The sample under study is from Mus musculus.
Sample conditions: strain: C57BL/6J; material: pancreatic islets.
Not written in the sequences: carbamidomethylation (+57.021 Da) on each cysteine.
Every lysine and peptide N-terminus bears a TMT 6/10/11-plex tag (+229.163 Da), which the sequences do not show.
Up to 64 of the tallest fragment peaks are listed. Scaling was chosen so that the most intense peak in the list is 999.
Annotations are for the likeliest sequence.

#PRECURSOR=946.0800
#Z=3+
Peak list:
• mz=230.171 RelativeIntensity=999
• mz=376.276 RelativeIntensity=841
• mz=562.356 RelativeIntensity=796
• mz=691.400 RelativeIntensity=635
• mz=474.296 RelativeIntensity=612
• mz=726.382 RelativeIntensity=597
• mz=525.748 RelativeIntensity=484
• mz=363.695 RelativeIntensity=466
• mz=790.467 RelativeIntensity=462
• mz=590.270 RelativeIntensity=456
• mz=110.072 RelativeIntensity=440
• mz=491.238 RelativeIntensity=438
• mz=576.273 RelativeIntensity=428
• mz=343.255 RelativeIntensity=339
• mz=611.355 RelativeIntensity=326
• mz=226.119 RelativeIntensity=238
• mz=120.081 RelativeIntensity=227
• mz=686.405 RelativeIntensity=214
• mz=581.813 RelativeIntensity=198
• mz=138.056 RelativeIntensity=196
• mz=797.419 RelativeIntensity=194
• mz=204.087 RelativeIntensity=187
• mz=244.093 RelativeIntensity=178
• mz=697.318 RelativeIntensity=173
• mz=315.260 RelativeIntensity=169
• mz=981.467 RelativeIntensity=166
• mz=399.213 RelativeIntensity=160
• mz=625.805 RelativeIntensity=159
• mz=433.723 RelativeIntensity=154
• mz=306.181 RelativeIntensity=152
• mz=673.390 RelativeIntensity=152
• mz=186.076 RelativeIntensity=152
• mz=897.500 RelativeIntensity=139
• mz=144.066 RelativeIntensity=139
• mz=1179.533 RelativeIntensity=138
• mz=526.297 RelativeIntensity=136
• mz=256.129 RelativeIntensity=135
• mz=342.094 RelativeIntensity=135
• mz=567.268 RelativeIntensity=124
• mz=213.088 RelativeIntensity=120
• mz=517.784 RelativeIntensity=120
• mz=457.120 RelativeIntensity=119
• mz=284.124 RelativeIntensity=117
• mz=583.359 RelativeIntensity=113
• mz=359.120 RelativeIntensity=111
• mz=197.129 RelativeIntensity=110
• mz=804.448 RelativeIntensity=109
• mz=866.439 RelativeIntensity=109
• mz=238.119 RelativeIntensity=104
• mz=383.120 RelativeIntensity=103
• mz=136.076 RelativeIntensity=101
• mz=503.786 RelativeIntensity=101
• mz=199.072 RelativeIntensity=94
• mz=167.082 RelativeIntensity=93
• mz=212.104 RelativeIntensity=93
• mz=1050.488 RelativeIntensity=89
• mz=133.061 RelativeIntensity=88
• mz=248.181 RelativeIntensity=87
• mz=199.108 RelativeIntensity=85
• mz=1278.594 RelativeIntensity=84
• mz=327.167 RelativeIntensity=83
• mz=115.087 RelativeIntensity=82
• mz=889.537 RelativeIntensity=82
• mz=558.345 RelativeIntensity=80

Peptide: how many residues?
It has 19 residues.

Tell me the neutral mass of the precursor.
Multiplying (m/z − 1.00728) by 3 gives a neutral mass of 2835.218 Da.

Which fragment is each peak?
  376.28 y1 +K
  562.36 y2 +W
  691.40 y3 +E
  790.47 y4 +V
  889.54 y5 +V
  343.26 b1 +L
  474.30 b2 +M
  611.36 b3 +H
  306.18 b3 2+
  726.38 b4 +D
  363.70 b4 2+
  797.42 b5 +A
  399.21 b5 2+
  673.39 y3-H2O
  866.44 b6-H3PO4
  433.72 b6-H3PO4 2+
  981.47 b7-H3PO4
  491.24 b7-H3PO4 2+
  315.26 a1
  583.36 a3
  244.09 internal DQ
  359.12 internal DQD
  110.07 imm(H)
  230.17 whole tag

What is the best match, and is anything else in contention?
  LMHDAS[Phospho]DS[Phospho]EVDQDDVVEWK | very strong, 99%

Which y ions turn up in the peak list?
y1, y2, y3, y4 and y5.

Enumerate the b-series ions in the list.
b1, b2, b3, b4 and b5.